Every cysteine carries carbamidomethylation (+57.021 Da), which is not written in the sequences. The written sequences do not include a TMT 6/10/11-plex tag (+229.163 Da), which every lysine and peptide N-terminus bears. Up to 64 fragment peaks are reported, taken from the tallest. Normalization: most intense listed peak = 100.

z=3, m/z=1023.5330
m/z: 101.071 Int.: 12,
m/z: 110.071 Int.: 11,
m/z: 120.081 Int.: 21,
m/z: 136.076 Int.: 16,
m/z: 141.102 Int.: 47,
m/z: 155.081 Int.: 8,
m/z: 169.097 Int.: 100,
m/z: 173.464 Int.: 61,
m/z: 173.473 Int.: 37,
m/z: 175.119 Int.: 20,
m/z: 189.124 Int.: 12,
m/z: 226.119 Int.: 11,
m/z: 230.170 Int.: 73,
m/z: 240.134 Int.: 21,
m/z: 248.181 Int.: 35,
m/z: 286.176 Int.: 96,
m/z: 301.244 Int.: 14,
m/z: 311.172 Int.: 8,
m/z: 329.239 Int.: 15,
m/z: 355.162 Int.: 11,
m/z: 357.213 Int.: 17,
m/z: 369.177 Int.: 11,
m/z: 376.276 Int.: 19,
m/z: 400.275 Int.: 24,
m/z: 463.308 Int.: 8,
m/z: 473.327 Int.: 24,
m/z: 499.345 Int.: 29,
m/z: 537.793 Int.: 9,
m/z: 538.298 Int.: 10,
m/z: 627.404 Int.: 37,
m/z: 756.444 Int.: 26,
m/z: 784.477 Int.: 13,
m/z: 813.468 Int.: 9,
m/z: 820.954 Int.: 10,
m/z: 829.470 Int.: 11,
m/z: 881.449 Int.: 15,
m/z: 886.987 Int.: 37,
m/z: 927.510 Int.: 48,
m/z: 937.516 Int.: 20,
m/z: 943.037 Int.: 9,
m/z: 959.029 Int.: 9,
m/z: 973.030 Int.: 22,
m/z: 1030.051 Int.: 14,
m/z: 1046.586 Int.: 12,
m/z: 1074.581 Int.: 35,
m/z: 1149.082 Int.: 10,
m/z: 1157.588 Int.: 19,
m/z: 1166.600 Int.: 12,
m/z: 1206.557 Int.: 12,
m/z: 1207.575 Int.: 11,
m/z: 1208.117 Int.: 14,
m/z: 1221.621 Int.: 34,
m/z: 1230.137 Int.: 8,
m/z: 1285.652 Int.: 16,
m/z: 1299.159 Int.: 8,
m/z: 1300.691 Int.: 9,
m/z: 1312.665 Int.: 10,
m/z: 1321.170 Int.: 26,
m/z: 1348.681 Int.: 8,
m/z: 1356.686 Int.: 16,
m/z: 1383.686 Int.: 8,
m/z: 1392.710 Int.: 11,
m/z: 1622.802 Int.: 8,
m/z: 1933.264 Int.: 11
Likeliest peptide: VAVQEGNFPEKDTANN(-nh3)GTQQAAAPAV
Estimated confidence: 60%
Lower-ranked matches: VAVQEGNFPEKDTAN(-nh3)NGTQQAAAPAV - 5%; something else - 35%
The site of the modification is ambiguous.
Fragment matches under the best match: 101.07: Imm-Q | 120.08: Imm-F | 141.10: int AP-CO | 169.10: int AP | 189.12: y2 | 230.17: cleaved tag | 240.13: int AAP | 286.18: y3 | 301.24: a1 | 311.17: int AAAP | 329.24: b1 | 357.21: y4 | 400.28: b2 | 499.35: b3 | 627.40: b4 | 756.44: b5 | 813.47: b6 | 820.95: b11-NH3^2 | 829.47: b11^2 | 886.99: b12^2 | 927.51: b7 | 937.52: b13^2 | 973.03: b14^2 | 1030.05: b15^2 | 1046.59: a8 | 1074.58: b8 | 1149.08: b18-NH3^2 | 1157.59: b18^2 | 1221.62: b19^2 | 1285.65: b20^2 | 1300.69: b10 | 1312.67: b21-NH3^2 | 1321.17: b21^2 | 1356.69: b22^2 | 1383.69: b23-NH3^2

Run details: Organism(s): Thermochaetoides thermophila. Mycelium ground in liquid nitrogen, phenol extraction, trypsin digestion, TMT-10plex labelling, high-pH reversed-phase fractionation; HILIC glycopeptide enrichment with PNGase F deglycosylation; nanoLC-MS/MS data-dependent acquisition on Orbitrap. The sample: strain: CGMCC 3.17990; material: mycelium; medium: CCM medium; time: 3 days growth; temperature: 30, 50 and 55 °C mixed in one TMT set; fraction: 3. Proteins were proteolysed with trypsin. Spectra were recorded on Q Exactive Plus using HCD fragmentation.